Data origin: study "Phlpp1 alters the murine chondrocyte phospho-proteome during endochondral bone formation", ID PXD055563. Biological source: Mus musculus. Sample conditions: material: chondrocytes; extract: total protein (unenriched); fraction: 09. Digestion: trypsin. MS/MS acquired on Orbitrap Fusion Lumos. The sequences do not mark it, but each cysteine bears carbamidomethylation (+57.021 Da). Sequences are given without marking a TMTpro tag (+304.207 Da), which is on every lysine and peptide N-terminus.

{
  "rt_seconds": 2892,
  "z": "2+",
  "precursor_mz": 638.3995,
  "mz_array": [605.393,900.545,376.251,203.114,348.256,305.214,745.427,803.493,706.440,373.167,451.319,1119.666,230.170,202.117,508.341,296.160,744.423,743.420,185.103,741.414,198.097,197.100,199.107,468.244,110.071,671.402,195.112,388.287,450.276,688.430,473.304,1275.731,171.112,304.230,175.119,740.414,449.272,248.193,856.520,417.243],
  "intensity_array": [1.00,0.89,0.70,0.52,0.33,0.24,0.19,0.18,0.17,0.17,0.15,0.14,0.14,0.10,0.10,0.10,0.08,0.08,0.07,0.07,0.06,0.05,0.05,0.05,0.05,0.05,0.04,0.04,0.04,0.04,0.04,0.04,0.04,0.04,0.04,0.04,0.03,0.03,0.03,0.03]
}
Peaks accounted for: 451.319: y1; 508.341: y2; 605.393: y3; 706.440: y4; 803.493: y5; 900.545: y6; 376.251: b1; 473.304: b2; 671.402: b4; 688.430: y4-H2O; 348.256: a1; 171.112: int. PT-CO; 195.112: int. PP; 199.107: int. PT; 296.160: int. PPT; 305.214: cleaved tag
Putative IDs: {"APPTPGK": "99%"}
Mods: only the fixed ones
Formula: C46[13C]14H100N10[15N]4O15
Share of listed intensity explained: 66%
Organism: Mus musculus
Precursor neutral mass: 1274.784 Da